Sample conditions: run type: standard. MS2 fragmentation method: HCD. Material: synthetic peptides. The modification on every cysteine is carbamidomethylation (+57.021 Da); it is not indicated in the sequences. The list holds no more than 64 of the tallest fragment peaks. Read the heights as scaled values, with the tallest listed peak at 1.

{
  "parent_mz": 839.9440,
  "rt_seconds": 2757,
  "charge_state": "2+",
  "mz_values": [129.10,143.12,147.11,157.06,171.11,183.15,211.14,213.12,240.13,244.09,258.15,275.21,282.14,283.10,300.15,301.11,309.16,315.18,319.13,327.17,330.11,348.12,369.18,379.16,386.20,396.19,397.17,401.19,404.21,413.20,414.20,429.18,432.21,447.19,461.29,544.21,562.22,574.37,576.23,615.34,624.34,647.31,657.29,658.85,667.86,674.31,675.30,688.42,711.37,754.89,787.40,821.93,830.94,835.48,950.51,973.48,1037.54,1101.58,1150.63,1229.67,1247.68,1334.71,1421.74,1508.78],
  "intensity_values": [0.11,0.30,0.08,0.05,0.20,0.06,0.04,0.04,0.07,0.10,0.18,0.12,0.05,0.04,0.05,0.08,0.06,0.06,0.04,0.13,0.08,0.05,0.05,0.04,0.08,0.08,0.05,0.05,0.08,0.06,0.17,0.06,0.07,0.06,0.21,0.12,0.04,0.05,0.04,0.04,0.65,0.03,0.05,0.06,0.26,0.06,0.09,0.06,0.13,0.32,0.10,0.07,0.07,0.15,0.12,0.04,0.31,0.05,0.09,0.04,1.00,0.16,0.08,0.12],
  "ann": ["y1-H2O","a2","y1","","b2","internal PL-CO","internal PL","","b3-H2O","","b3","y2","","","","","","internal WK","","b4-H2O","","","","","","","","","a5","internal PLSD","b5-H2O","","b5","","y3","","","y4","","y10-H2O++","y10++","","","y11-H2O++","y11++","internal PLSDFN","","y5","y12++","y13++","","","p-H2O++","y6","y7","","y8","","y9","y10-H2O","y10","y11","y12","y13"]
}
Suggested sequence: GISSSPLSDFNIWKK (high, 99%)
Chemical formula: C77H119N19O23
Monoisotopic mass: 1677.8726 Da
Error: +0.5 ppm
Share of listed intensity explained: 77%
Bond coverage: 13 of 14
Observed mass: 1677.873 Da
Order not fixed by the main ion series: G1-I2